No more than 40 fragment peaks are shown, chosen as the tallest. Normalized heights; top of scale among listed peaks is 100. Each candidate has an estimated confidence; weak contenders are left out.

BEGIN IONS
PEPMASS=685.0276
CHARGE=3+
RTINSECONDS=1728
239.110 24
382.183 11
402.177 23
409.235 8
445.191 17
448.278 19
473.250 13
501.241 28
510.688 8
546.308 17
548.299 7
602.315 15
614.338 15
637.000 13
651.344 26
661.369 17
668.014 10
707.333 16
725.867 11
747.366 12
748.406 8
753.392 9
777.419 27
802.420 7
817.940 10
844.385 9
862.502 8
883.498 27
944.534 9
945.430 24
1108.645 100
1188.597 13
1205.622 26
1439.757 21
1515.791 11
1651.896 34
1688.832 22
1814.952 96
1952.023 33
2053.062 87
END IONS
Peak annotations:
- b2, 239.110
- b3, 402.177
- int. ISED, 445.191
- y4, 448.278
- a4, 473.250
- b4, 501.241
- y10-NH3++, 546.308
- b5, 614.338
- y17+++, 651.344
- y15-NH3++, 817.940
- y8, 883.498
- b8, 945.430
- y10, 1108.645
- y13, 1439.757
- y15, 1651.896
- b15-H2O, 1688.832
- y16, 1814.952
- y17, 1952.023
- parent, 2053.062
Top candidate: THYVISEDPKANHITVTK [90%]
Molecular formula: C91H145N25O29
Calculated mass: 2052.0640 Da
Precursor mass error: -1.5 ppm
Observed mass: 2052.061 Da
Residues the ladder does not order: S6-D8, P9-K10, A11-I14, T15-K18

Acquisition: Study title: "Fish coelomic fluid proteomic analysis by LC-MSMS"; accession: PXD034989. Proteolytic enzyme: trypsin. MS/MS acquired on timsTOF Pro.